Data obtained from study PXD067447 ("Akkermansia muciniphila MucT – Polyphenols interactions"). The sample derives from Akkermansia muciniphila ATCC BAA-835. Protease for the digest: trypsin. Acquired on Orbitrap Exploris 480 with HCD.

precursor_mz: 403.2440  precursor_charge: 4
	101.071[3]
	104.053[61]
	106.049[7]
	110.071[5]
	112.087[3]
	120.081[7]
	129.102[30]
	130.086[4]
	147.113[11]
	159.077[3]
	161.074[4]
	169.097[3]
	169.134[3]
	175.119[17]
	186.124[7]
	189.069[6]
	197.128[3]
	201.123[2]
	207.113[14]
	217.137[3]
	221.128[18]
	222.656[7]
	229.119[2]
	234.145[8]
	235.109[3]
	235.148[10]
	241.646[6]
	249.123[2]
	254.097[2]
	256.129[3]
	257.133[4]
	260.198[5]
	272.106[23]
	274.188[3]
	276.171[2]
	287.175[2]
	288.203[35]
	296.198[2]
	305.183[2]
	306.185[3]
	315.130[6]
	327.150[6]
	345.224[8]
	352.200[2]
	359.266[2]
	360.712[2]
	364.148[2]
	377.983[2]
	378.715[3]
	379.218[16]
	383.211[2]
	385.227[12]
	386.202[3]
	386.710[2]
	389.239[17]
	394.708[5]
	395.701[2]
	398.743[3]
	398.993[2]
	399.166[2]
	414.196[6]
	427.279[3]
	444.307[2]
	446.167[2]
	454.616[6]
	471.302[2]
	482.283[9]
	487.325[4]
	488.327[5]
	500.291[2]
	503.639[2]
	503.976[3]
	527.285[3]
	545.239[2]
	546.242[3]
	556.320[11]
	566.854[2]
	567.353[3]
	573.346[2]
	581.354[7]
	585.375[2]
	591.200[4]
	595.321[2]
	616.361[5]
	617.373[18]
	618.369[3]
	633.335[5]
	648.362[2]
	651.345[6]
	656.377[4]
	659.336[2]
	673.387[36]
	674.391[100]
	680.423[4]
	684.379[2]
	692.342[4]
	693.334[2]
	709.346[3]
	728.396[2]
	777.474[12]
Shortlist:
  TFKTGLGKPVVHAVR | secure
PTMs: none; Molecular formula: C74H124N22O18; Theoretical neutral mass: 1608.9464 Da; Bond coverage: 12 of 14; Protein: ABC transporter related (Amuc_1760, B2UMM2); Position in protein: 15-29
Ions assigned: {"y1": 175.119, "y2": 274.188, "y3": 345.224, "y4": 482.283, "y4++": 241.646, "y5": 581.354, "y6": 680.423, "y7": 777.474, "y7++": 389.239, "y11++": 566.854, "y12++": 617.373, "y13+++": 454.616, "y14+++": 503.639, "y14++++": 377.983, "b2": 249.123, "b6": 648.362, "b11-NH3++": 556.320, "a2": 221.128, "prec-H2O++++": 398.743, "prec-NH3++++": 398.993, "int PVV": 296.198, "imm H": 110.071, "imm R-NH3": 112.087, "imm F": 120.081, "y14+++ M+1": 503.976}
Probably co-isolated: MGEQVLK [z=2] - y1 147.113, b2 189.069, y2 260.198, y3 359.266, b4 446.167, y4 487.325, b5 545.239, y6 673.387